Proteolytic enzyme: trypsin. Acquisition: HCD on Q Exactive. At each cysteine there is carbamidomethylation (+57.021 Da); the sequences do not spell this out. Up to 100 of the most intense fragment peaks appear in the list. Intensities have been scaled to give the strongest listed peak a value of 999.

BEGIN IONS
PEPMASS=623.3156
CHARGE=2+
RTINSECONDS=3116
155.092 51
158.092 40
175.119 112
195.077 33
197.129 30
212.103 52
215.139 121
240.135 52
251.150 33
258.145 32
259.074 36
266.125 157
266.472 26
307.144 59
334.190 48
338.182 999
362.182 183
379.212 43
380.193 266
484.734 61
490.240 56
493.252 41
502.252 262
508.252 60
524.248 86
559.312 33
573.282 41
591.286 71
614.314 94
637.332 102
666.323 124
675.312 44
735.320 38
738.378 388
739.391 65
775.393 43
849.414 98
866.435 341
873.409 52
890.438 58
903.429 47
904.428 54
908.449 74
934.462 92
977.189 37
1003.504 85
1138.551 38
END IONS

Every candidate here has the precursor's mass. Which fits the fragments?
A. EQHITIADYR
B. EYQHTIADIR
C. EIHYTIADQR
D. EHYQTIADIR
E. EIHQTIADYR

E, which is EIHQTIADYR. Counting the matched b and y ions gives 7 for A, 1 for B, 5 for C, 1 for D and 11 for E.

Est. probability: 0.99
Peaks accounted for:
y1-NH3	158.092
y1	175.119
a2	215.139
internal IH	251.150
internal HQ	266.125
y2	338.182
b3-H2O	362.182
internal IHQ	379.212
b3	380.193
b4-H2O	490.240
y8-H2O^2	493.252
y8^2	502.252
b4	508.252
y4	524.248
b5-H2O	591.286
prec-H2O^2	614.314
y5	637.332
y6	738.378
y7-NH3	849.414
y7	866.435
b8-H2O	890.438
b8	908.449
y8	1003.504